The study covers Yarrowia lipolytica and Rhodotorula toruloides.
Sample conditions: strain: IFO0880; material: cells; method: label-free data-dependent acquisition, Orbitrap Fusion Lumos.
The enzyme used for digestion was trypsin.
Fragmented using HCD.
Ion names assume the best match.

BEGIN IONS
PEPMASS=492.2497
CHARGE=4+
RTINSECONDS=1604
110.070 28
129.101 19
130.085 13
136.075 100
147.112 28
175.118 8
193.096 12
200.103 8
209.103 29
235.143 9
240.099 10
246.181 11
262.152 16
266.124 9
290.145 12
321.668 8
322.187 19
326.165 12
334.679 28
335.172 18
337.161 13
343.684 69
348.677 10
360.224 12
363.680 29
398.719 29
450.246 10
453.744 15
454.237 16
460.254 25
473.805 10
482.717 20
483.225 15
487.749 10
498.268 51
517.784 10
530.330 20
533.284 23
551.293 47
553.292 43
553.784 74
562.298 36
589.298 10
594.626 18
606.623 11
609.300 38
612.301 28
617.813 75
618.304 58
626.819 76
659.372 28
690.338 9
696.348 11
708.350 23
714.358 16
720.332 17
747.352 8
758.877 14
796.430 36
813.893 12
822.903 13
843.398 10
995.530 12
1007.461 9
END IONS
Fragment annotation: [(147.112, "y1"), (246.181, "y2"), (360.224, "y3"), (530.330, "y5"), (659.372, "y6"), (796.430, "y7"), (398.719, "y7^2+"), (995.530, "y9"), (498.268, "y9^2+"), (562.298, "y10^2+"), (626.819, "y11^2+"), (708.350, "y12^2+"), (758.877, "y13^2+"), (822.903, "y14^2+"), (594.626, "y15^3+"), (618.304, "y16^3+"), (322.187, "b3"), (450.246, "b4"), (551.293, "b5"), (714.358, "b6"), (843.398, "b7"), (129.101, "y1-H2O"), (130.085, "y1-NH3"), (454.237, "y8-NH3^2+"), (553.784, "y10-NH3^2+"), (617.813, "y11-H2O^2+"), (813.893, "y14-H2O^2+"), (533.284, "b5-H2O"), (696.348, "b6-H2O"), (348.677, "b6-H2O^2+"), (487.749, "precursor-H2O^4+"), (200.103, "internal-QA"), (209.103, "internal-AH"), (266.124, "internal-HQ"), (337.161, "internal-AHQ"), (110.070, "Imm-H"), (136.075, "Imm-Y")]
Likeliest peptide: LAHQTYEQAQHQ(+0.98)AVNVK 98%
Theoretical neutral mass: 1964.9704 Da
Precursor mass error: -0.4 ppm
Backbone bonds with an ion: 14 of 16
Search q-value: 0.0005
Neutral mass: 1964.970 Da